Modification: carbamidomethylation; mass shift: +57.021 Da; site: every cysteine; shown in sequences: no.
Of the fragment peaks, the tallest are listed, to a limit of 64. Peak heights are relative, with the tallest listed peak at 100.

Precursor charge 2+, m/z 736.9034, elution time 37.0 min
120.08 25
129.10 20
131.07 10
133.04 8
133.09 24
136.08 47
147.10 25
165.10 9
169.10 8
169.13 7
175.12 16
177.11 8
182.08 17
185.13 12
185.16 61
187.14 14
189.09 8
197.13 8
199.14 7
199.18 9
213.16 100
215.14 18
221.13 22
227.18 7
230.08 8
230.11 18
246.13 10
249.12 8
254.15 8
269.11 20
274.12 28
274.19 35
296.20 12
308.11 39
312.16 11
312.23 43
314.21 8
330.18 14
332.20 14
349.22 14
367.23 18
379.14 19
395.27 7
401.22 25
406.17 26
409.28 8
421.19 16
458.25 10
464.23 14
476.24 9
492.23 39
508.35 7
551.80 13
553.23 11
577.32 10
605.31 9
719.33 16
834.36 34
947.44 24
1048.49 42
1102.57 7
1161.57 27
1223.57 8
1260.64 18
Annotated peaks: {"175.12": "y1", "274.19": "y2", "476.24": "y4", "719.33": "y6", "834.36": "y7", "947.44": "y8", "1048.49": "y9", "1161.57": "y10", "1260.64": "y11", "213.16": "b2", "312.23": "b3", "508.35": "b5-H2O", "185.16": "a2", "296.20": "internal-VLT-H2O", "314.21": "internal-VLT"}
Proposed peptide: IVVLTIDQDSDVR
Estimated confidence: 99%
Mods: none | Calculated monoisotopic mass: 1471.7882 Da | Precursor mass error: +2.7 ppm | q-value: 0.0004 | Neutral mass: 1471.792 Da | Specificity: one end was not made by the enzyme | Stretches of unproven order: I1-V2, Q8-D9, S10-D11

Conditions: Sample species: Arabidopsis thaliana. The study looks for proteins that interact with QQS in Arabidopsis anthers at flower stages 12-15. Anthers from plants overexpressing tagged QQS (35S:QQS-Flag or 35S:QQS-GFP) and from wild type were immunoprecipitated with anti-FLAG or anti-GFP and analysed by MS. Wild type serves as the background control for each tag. Sample conditions: material: anthers; time: flower stage 12-15; genotype: QQS overexpression (35S:QQS-GFP); extract: anti-GFP immunoprecipitation. Protease for the digest: trypsin. MS2 spectra: HCD, acquired on LTQ.